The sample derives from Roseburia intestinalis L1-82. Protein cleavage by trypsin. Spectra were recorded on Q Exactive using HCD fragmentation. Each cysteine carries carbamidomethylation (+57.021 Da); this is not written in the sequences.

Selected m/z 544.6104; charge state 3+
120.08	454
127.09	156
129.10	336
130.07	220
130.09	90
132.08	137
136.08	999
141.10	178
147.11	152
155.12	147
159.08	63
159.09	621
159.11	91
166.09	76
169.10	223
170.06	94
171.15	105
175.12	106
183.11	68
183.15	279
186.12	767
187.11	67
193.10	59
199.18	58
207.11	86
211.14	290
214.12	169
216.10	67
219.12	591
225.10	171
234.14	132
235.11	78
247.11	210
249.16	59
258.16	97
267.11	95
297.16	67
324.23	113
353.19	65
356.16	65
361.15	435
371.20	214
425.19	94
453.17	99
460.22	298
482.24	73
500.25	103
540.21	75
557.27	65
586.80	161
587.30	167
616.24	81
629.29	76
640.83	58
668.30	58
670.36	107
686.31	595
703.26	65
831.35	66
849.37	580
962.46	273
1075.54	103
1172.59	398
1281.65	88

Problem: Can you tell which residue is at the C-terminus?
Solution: Lysine, symbol K.

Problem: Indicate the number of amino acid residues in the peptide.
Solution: Length: 14 residues.

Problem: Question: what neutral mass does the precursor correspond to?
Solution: 1630.809 Da, obtained as 3 × (m/z − 1.00728).

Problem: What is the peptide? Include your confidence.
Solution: NVM[Oxidation]VPLLYGEEHSK
Reliability: 0.99
Next best: none found

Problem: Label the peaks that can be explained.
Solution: 129.10 y1-H2O, 130.09 y1-NH3, 136.08 imm Y, 147.11 y1, 183.15 internal-PL-CO, 186.12 a2, 211.14 internal-PL, 214.12 b2, 219.12 internal-VM[Oxidation]-CO, 225.10 internal-HS, 234.14 y2, 247.11 internal-VM[Oxidation], 267.11 internal-EH, 297.16 b3-CH4SO, 324.23 internal-PLL, 353.19 y3-H2O, 361.15 b3, 371.20 y3, 425.19 y7 2+, 453.17 internal-GEEH, 460.22 b4, 482.24 y4-H2O, 500.25 y4, 557.27 b5, 586.80 y10 2+, 587.30 y10 2+ M+1, 629.29 y5, 668.30 y6-H2O, 670.36 b6, 686.31 y6, 849.37 y7, 962.46 y8, 1075.54 y9, 1172.59 y10

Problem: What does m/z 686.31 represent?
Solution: The signal at m/z 686.31 is annotated y6: the last 6 residues (GEEHSK), charge 1+.